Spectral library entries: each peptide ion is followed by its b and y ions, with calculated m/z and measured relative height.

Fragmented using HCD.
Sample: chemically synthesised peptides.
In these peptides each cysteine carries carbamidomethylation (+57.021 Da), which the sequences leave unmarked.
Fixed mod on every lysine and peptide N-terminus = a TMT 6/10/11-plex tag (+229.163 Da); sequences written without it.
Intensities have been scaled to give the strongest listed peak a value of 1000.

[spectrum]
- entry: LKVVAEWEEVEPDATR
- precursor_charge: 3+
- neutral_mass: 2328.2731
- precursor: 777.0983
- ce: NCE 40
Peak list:
• 347.204:1000 y3
• 549.868:910 b6^2
• 559.283:900 y5
• 449.828:660 b4^2
• 175.119:650 y1
• 400.294:620 b3^2
• 485.347:520 b5^2
• 707.429:450 b8^2
• 350.760:410 b2^2
• 771.950:380 b9^2
• 787.394:280 y7
• 916.437:270 y8
• 1045.480:260 y9
• 642.908:250 b7^2
• 1098.729:230 b6
• 343.254:210 b1
• 1231.559:210 y10
• 700.512:190 b2
• 688.326:180 y6
• 799.581:170 b3
• 898.649:160 b4
• 969.686:140 b5
• 1431.639:120 y12
• 1360.602:80 y11
• 276.167:70 y2
• 1530.707:70 y13
• 462.231:60 y4
• 821.484:60 b10^2
• 994.020:50 y15^2
• 1284.808:40 b7
• 1629.776:40 y14
• 886.006:30 b11^2
• 1078.088:30 b15^2
• 1413.851:30 b8
• 280.145:20 y5^2
• 1542.893:20 b9

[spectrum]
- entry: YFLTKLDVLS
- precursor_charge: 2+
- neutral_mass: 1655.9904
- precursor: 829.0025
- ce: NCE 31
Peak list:
• 670.405:1000 b7^2
• 719.939:400 b8^2
• 776.481:400 b9^2
• 393.234:100 b1
• 540.302:100 b2
• 556.349:100 b5^2
• 612.891:100 b6^2
• 653.386:50 b3

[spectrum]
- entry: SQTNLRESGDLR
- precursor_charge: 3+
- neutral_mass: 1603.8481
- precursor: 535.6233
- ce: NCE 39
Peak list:
• 288.203:1000 y2
• 659.333:830 b10^2
• 660.351:160 b4
• 175.119:130 y1
• 445.261:40 b2
• 676.326:40 y6
• 465.272:30 b6^2
• 546.308:30 b3
• 547.283:30 y5
• 317.202:20 b1
• 601.820:20 b9^2
• 715.875:20 b11^2
• 773.435:20 b5
• 529.793:10 b7^2
• 644.834:10 y11^2

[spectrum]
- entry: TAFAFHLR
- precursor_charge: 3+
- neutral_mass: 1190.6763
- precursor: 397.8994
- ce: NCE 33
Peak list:
• 402.255:1000 b2
• 549.323:840 b3
• 425.262:750 y3
• 620.361:580 b4
• 572.330:490 y4
• 213.135:460 y3^2
• 288.203:430 y2
• 175.119:300 y1
• 643.367:260 y5
• 331.218:200 b1
• 286.669:160 y4^2
• 767.429:100 b5
• 322.187:50 y5^2
• 790.436:40 y6
• 861.473:20 y7

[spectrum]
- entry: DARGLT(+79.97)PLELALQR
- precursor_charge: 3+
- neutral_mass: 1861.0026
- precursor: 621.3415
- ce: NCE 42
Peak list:
• 939.562:1000 y8
• 175.119:890 y1
• 315.182:620 b4^2
• 345.197:600 b1
• 286.671:570 b3^2
• 600.383:540 y5
• 729.425:420 y6
• 487.299:380 y4
• 371.724:290 b5^2
• 842.509:230 y7
• 416.262:140 y3
• 303.178:120 y2
• 470.285:90 y8^2
• 631.821:70 b9^2
• 629.357:60 b4
• 567.299:30 b8^2
• 572.335:30 b3
• 688.363:30 b10^2
• 742.441:30 b5

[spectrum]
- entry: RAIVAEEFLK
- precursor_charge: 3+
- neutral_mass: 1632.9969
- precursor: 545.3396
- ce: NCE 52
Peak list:
• 376.276:1000 y1
• 193.639:560 b1^2
• 489.360:550 y2
• 229.158:350 b2^2
• 386.271:310 b1
• 285.700:270 b3^2
• 570.393:230 b3
• 335.234:220 b4^2
• 669.461:220 b4
• 370.753:210 b5^2
• 435.274:210 b6^2
• 457.308:180 b2
• 740.498:150 b5
• 869.541:150 b6
• 636.428:140 y3
• 499.795:90 b7^2
• 998.583:60 b7

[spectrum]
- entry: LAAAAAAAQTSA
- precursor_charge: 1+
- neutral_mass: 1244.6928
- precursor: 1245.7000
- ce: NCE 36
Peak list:
• 556.366:1000 b4
• 627.403:1000 b5
• 698.440:860 b6
• 485.328:800 b3
• 414.291:600 b2
• 769.477:540 b7
• 343.254:430 b1
• 840.514:220 b8
• 968.573:70 b9
• 177.087:20 y2
• 1069.620:20 b10
• 278.135:10 y3

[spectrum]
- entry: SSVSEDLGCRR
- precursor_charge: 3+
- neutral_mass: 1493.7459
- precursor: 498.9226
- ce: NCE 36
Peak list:
• 331.182:1000 y5^2
• 834.404:480 b6
• 503.303:160 b3
• 388.695:120 y6^2
• 404.234:120 b2
• 175.119:110 y1
• 590.335:110 b4
• 719.377:100 b5
• 660.824:60 b10^2
• 274.640:40 y4^2
• 589.783:40 y10^2
• 317.202:30 b1
• 548.272:30 y4
• 496.733:20 y8^2
• 166.114:10 y2^2
• 546.267:10 y9^2
• 947.488:10 b7